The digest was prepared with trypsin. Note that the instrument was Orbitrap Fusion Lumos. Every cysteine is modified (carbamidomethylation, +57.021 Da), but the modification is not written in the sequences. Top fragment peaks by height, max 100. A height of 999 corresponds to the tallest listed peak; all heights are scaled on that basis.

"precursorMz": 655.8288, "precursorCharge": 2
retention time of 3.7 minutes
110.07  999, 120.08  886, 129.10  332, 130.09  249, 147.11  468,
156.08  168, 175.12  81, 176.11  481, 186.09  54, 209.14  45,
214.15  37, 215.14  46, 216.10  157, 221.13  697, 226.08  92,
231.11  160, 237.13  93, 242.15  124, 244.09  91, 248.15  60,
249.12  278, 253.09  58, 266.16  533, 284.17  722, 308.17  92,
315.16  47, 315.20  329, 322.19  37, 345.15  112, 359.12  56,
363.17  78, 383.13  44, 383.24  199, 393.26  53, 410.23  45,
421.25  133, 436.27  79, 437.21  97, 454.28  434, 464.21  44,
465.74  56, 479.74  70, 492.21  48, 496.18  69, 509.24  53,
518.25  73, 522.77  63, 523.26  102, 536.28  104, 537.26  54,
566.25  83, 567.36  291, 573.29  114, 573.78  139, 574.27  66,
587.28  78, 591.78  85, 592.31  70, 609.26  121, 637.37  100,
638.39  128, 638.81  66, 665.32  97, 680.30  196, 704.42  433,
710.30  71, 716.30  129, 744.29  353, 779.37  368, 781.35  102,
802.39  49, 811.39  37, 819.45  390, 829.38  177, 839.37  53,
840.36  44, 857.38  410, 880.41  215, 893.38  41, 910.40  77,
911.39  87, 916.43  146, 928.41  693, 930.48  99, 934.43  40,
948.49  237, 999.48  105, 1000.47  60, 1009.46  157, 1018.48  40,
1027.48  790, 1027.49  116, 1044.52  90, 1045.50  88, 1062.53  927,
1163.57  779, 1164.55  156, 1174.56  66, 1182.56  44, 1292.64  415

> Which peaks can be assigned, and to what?
- 147.11: y1 +K
- 284.17: y2 +H
- 383.24: y3 +V
- 454.28: y4 +A
- 567.36: y5 +L
- 704.42: y6 +H
- 819.45: y7 +D
- 410.23: y7 2+
- 948.49: y8 +E
- 1062.53: y9 +N
- 1163.57: y10 +T
- 249.12: b2 +FT
- 363.17: b3 +N
- 492.21: b4 +E
- 744.29: b6 +DH
- 857.38: b7 +L
- 928.41: b8 +A
- 1027.48: b9 +V
- 1164.55: b10 +H
- 129.10: y1-H2O
- 130.09: y1-NH3
- 266.16: y2-H2O
- 436.27: y4-H2O
- 930.48: y8-H2O
- 465.74: y8-H2O 2+
- 1044.52: y9-H2O
- 1045.50: y9-NH3
- 522.77: y9-H2O 2+
- 523.26: y9-NH3 2+
- 573.29: y10-H2O 2+
- 573.78: y10-NH3 2+
- 231.11: b2-H2O
- 839.37: b7-H2O
- 910.40: b8-H2O
- 911.39: b8-NH3
- 1009.46: b9-H2O
- 221.13: a2
- 464.21: a4
- 716.30: a6
- 829.38: a7
- 999.48: a9
- 209.14: int VH-CO
- 216.10: int TN
- 226.08: int NE-H2O
- 237.13: int VH
- 244.09: int NE
- 253.09: int DH
- 308.17: int AVH
- 322.19: int HLA
- 359.12: int NED
- 421.25: int HLAV
- 437.21: int DHLA
- 496.18: int NEDH
- 110.07: imm(H)
- 120.08: imm(F)

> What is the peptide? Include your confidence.
FTNEDHLAVHK
Est. probability: 0.99
Runners-up: none close

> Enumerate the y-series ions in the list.
y1, y2, y3, y4, y5, y6, y7, y8, y9 and y10.